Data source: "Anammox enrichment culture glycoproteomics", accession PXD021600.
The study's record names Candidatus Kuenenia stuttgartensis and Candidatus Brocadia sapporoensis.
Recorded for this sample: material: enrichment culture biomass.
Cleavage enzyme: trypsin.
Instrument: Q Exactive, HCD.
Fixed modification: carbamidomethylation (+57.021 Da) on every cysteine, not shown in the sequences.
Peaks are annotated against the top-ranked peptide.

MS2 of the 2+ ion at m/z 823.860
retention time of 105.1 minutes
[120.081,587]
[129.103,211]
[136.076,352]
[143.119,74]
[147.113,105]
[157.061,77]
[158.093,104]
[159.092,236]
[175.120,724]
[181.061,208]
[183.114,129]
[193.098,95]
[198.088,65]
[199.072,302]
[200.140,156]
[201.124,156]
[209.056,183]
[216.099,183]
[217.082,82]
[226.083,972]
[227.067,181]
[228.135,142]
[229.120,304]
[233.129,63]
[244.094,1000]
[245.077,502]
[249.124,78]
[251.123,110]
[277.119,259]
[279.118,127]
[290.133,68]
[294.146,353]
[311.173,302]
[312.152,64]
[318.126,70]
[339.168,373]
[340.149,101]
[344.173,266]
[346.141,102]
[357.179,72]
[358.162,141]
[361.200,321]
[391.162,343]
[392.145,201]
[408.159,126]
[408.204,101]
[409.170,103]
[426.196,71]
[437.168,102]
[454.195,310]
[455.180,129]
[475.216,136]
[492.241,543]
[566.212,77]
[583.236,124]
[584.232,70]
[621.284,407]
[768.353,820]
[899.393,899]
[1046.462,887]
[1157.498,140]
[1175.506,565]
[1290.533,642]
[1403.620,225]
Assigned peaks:
mz,ion
120.081,immonium F
158.093,y1-NH3
159.092,immonium W
175.120,y1
200.140,int(NL-CO)
201.124,int(LD-CO)
216.099,a2
217.082,int(DE-CO)
226.083,b2-H2O
227.067,b2-NH3
228.135,int(NL)
229.120,int(LD)
244.094,b2
245.077,int(DE)
249.124,int(EF-CO)
251.123,int(FM-CO)
277.119,int(EF)
279.118,int(FM)
290.133,int(MW-CO)
318.126,int(MW)
339.168,b3-H2O
340.149,b3-NH3
344.173,y2-NH3
357.179,b3
358.162,int(LDE)
361.200,y2
392.145,int(DEF)
408.159,int(EFM)
454.195,b4-H2O
455.180,b4-NH3
475.216,y3-NH3
492.241,y3
583.236,b5-H2O
621.284,y4
768.353,y5
899.393,y6
1046.462,y7
1157.498,y8-H2O
1175.506,y8
1290.533,y9
1403.620,y10
Candidates, best first: {"ENLDEFMFEMWR": "confident"}
PTMs: none
Share of listed intensity explained: 79%
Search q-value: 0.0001
Protein match: Putative hydroxylamine oxidoreductase hao (hao, Q1Q5N7)
Position in protein: 395-406
Taxon: Kuenenia stuttgartiensis
Neutral mass: 1645.705 Da